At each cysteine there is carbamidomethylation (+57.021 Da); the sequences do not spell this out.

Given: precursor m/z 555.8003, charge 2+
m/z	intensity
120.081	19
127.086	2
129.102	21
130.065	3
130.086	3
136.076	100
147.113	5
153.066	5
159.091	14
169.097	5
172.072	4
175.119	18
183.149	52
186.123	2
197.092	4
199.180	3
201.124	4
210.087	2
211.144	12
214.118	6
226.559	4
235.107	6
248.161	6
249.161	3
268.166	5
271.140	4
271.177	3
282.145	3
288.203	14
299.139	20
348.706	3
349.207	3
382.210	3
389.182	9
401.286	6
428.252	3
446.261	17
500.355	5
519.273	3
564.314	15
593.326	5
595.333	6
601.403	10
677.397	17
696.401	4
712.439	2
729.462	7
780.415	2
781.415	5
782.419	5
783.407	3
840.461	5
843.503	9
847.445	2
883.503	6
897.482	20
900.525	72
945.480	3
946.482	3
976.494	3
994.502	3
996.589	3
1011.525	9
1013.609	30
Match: VNGYIFEIR [0.60]; VNGYLFEIR [0.35]
I/L variants: identical fragment masses.
Measured neutral mass: 1109.586 Da
Peak identities, taking the likeliest candidate:
120.081	19	immonium F
127.086	2	unknown
129.102	21	unknown
130.065	3	unknown
130.086	3	unknown
136.076	100	immonium Y
147.113	5	unknown
153.066	5	unknown
159.091	14	unknown
169.097	5	unknown
172.072	4	unknown
175.119	18	y1
183.149	52	unknown
186.123	2	a2
197.092	4	b2-NH3
199.180	3	unknown
201.124	4	unknown
210.087	2	unknown
211.144	12	unknown
214.118	6	b2
226.559	4	unknown
235.107	6	unknown
248.161	6	unknown
249.161	3	unknown
268.166	5	unknown
271.140	4	b3
271.177	3	y2-NH3
282.145	3	unknown
288.203	14	y2
299.139	20	unknown
348.706	3	unknown
349.207	3	unknown
382.210	3	unknown
389.182	9	unknown
401.286	6	unknown
428.252	3	unknown
446.261	17	unknown
500.355	5	unknown
519.273	3	unknown
564.314	15	y4
593.326	5	unknown
595.333	6	unknown
601.403	10	unknown
677.397	17	y5
696.401	4	unknown
712.439	2	unknown
729.462	7	unknown
780.415	2	unknown
781.415	5	unknown
782.419	5	unknown
783.407	3	unknown
840.461	5	y6
843.503	9	unknown
847.445	2	unknown
883.503	6	unknown
897.482	20	y7
900.525	72	unknown
945.480	3	unknown
946.482	3	unknown
976.494	3	unknown
994.502	3	y8-NH3
996.589	3	unknown
1011.525	9	y8
1013.609	30	unknown

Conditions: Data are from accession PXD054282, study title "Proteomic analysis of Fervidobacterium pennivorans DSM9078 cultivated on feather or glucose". The origin of the sample is Fervidobacterium pennivorans DSM 9078. Experimental condition: strain: DSM 9078; genome: CP003260. Protease: trypsin. Acquisition was done on Orbitrap Exploris 480.